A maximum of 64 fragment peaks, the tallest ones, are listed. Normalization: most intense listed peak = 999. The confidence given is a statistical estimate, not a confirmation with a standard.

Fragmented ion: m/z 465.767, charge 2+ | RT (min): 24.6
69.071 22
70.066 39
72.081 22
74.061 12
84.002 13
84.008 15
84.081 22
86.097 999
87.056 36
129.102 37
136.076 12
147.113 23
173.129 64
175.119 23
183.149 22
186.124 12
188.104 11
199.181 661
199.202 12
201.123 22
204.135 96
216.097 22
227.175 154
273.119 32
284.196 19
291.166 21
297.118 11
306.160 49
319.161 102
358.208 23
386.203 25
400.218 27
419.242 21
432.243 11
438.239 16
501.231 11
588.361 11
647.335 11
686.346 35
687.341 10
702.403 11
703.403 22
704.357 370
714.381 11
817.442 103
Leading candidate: ILGTNIDGK
Certainty: near certain, 99%
Alternatives: none
Modified residues: none; Source protein: Small ribosomal subunit protein uS13 (PSYICH_LOCUS554, A0A9P0CGF3); Protein's organism: Psylliodes chrysocephalus
Ion assignments:
- 74.06: imm. T
- 84.08: imm. K-NH3
- 86.10: imm. L/I
- 87.06: imm. N
- 129.10: y1-H2O
- 147.11: y1
- 186.12: y2-H2O
- 188.10: internal TN-CO
- 199.18: a2
- 204.14: y2
- 216.10: internal TN
- 227.18: b2
- 273.12: internal GTN
- 284.20: b3
- 319.16: y3
- 386.20: internal LGTN
- 400.22: y8-H2O(2+)
- 432.24: y4
- 647.34: y6
- 686.35: y7-H2O
- 704.36: y7
- 817.44: y8

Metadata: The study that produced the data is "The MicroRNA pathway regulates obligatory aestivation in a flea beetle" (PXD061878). The sample comes from Psylliodes chrysocephalus. Experimental condition: material: whole body, adult females (pool of 4). Proteolysis: trypsin. These are HCD spectra acquired on Q Exactive.